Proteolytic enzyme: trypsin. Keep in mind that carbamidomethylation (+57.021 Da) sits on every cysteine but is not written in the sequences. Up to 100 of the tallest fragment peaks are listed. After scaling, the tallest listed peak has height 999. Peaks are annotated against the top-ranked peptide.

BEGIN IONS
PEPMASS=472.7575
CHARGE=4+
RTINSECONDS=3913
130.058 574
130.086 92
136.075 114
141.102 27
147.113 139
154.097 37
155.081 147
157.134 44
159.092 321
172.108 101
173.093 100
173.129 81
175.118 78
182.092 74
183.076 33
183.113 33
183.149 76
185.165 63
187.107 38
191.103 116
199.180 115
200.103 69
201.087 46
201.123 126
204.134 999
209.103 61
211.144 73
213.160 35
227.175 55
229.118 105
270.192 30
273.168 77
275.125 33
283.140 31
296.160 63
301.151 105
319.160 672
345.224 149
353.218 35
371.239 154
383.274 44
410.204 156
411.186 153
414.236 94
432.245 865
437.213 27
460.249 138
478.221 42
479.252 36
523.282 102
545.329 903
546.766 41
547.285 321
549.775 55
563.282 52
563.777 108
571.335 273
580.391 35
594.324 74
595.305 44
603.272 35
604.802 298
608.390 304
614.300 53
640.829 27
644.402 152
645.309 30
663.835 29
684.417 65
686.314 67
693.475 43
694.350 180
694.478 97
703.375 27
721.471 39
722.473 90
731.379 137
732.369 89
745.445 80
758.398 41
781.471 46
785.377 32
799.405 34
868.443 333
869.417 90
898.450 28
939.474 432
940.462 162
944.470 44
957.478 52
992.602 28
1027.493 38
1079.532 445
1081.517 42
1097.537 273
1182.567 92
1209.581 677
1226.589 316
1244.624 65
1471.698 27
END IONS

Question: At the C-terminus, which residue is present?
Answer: K = lysine.

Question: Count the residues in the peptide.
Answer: Residue count: 17.

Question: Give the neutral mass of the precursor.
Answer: Neutral mass: 1887.001 Da; formula: (m/z − 1.00728) × 4.

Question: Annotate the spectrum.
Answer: 147.113 (y1) | 204.134 (y2) | 319.160 (y3) | 432.245 (y4) | 545.329 (y5) | 273.168 (y5++) | 644.402 (y6) | 745.445 (y7) | 200.103 (b2) | 296.160 (b8+++) | 479.252 (b9++) | 1244.624 (b11) | 130.086 (y1-NH3) | 187.107 (y2-NH3) | 301.151 (y3-H2O) | 414.236 (y4-H2O) | 182.092 (b2-H2O) | 183.076 (b2-NH3) | 410.204 (b4-H2O) | 411.186 (b4-NH3) | 523.282 (b5-H2O) | 594.324 (b6-H2O) | 595.305 (b6-NH3) | 731.379 (b7-H2O) | 732.369 (b7-NH3) | 868.443 (b8-H2O) | 869.417 (b8-NH3) | 939.474 (b9-H2O) | 940.462 (b9-NH3) | 563.282 (b10-H2O++) | 563.777 (b10-NH3++) | 614.300 (b11-NH3++) | 663.835 (b12-NH3++) | 172.108 (a2) | 173.129 (TV-CO internal) | 183.113 (TV-H2O internal) | 185.165 (VI-CO internal) | 199.180 (IL-CO internal) | 201.123 (TV internal) | 209.103 (AH internal) | 213.160 (VI internal) | 227.175 (IL internal) | 229.118 (LD internal) | 275.125 (HH internal) | 437.213 (DIAH internal) | 159.092 (imm(W))

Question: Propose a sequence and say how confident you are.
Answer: QALDIAHHAWTVILDGK - 0.99

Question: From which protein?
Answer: Methyltransferase (SMACR_08396, A0A8S8ZE39), residues 181 to 197.